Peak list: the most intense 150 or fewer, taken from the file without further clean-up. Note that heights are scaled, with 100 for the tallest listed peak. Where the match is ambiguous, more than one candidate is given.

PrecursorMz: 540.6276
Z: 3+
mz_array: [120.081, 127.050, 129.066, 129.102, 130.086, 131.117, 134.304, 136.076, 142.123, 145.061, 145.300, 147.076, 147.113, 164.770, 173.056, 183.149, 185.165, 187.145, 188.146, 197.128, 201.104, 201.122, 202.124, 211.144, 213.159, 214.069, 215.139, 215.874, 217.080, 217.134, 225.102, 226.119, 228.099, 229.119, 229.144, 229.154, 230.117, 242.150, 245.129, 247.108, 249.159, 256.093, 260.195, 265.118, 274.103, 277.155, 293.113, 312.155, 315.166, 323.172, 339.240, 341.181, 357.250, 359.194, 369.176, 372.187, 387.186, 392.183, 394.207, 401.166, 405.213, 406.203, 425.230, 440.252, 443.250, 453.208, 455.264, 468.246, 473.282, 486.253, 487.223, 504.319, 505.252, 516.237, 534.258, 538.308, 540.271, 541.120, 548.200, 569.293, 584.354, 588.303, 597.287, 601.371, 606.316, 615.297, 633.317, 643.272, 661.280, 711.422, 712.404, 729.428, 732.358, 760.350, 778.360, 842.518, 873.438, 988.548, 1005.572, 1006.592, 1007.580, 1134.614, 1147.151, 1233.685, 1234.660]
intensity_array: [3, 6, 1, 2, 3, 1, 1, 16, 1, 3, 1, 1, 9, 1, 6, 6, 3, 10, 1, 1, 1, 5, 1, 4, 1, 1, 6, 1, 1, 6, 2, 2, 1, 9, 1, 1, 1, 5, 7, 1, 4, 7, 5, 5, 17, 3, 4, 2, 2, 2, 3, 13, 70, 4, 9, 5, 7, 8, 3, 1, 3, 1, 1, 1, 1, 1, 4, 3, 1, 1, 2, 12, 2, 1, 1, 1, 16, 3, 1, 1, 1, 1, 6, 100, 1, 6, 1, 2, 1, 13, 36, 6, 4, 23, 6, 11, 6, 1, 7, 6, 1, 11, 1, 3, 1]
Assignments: [(120.081, "immonium F"), (129.102, "y1-H2O"), (130.086, "y1-NH3"), (136.076, "immonium Y"), (145.061, "a2"), (147.113, "y1"), (173.056, "b2"), (183.149, "PL-CO internal"), (185.165, "IV-CO internal"), (187.145, "TI-CO internal"), (188.146, "TI-CO internal 13C"), (197.128, "TI-H2O internal"), (201.122, "VE-CO internal"), (202.124, "VE-CO internal 13C"), (211.144, "PL internal"), (213.159, "IV internal"), (215.139, "TI internal"), (217.080, "DT internal"), (217.134, "PF-CO internal"), (226.119, "QP internal"), (229.119, "VE internal"), (242.150, "LQ internal"), (245.129, "PF internal"), (249.159, "YL-CO internal"), (256.093, "b3-H2O"), (260.195, "y2"), (265.118, "EY-CO internal"), (274.103, "b3"), (277.155, "YL internal"), (293.113, "EY internal"), (339.240, "y3-H2O"), (357.250, "y3"), (359.194, "a4"), (369.176, "b4-H2O"), (387.186, "b4"), (392.183, "VEY internal"), (405.213, "YLQ internal"), (443.250, "TIVE internal"), (455.264, "PFPL internal"), (468.246, "b5-H2O"), (486.253, "b5"), (504.319, "y4"), (534.258, "EYLQ internal"), (584.354, "y5-NH3"), (597.287, "b6-H2O"), (601.371, "y5"), (615.297, "b6"), (712.404, "y6-NH3"), (729.428, "y6"), (760.350, "b7-H2O"), (778.360, "b7"), (842.518, "y7"), (873.438, "b8-H2O"), (988.548, "y8-NH3"), (1005.572, "y8"), (1134.614, "y9"), (1233.685, "y10")]
Interpretation: GDTIVEYLQPFPLK, confident
Formula: C77H118N16O22
Calculated mass: 1618.8607 Da
Mass error: +0.2 ppm
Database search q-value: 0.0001
Protein match: Large ribosomal subunit protein mL38 (LOC113497271, A0A7E5VW88)
Position in protein: 213-226
Protein's organism: Trichoplusia ni
Order not fixed by the main ion series: G1-D2

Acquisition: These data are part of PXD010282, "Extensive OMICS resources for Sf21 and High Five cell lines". Species listed for the study: Spodoptera frugiperda and Trichoplusia ni. The sample: strain: High Five; material: cells; extract: tryptic peptides, high pH reversed-phase prefractionated; method: MaxQuant Andromeda peak list, HCD FTMS. enzyme=trypsin. Multiply charged fragments may be listed at their singly charged m/z, since the data were charge-deconvoluted.